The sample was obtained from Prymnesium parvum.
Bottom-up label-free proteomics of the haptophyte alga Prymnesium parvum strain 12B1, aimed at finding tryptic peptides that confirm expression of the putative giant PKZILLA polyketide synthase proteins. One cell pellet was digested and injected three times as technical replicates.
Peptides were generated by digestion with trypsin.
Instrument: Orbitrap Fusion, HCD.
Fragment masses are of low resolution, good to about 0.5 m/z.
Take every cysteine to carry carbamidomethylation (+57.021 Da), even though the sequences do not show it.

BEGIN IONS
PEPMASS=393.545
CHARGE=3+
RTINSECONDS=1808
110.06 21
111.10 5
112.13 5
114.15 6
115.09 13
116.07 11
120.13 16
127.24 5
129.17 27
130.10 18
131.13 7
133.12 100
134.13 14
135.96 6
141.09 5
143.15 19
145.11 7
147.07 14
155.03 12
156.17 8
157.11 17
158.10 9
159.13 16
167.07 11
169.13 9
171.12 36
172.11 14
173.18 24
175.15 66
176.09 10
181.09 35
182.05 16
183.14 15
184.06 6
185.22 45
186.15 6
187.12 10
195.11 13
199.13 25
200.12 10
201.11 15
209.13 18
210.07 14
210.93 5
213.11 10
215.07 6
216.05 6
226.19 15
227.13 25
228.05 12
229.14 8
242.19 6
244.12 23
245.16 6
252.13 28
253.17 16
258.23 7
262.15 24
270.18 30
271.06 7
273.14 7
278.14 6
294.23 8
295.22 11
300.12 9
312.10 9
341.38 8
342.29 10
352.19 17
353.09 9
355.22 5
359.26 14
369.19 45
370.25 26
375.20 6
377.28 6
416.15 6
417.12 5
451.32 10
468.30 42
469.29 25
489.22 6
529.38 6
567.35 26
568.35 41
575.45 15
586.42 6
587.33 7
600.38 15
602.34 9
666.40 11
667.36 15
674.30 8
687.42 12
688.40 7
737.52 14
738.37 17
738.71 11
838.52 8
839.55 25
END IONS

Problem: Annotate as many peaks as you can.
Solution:
110.06 → imm H
171.12 → b3++
175.15 → y1+
185.22 → y3++
227.13 → b2-NH3+
244.12 → b2+
294.23 → y2-H2O+
295.22 → y2-NH3+
352.19 → y3-NH3+
369.19 → y3+
468.30 → y4+
567.35 → y5+
666.40 → y6+
737.52 → y7+
838.52 → y8+

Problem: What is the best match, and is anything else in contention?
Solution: DQPTAVVVGHR (secure, 99%)

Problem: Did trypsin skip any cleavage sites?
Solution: Missed sites: 0.

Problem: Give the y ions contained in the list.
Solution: y1, y3, y4, y5, y6, y7 and y8.

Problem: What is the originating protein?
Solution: cGMP-dependent protein kinase (AB1Y20_012674, A0AB34ILH4), residues 475 to 485.

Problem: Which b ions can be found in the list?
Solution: b2 and b3.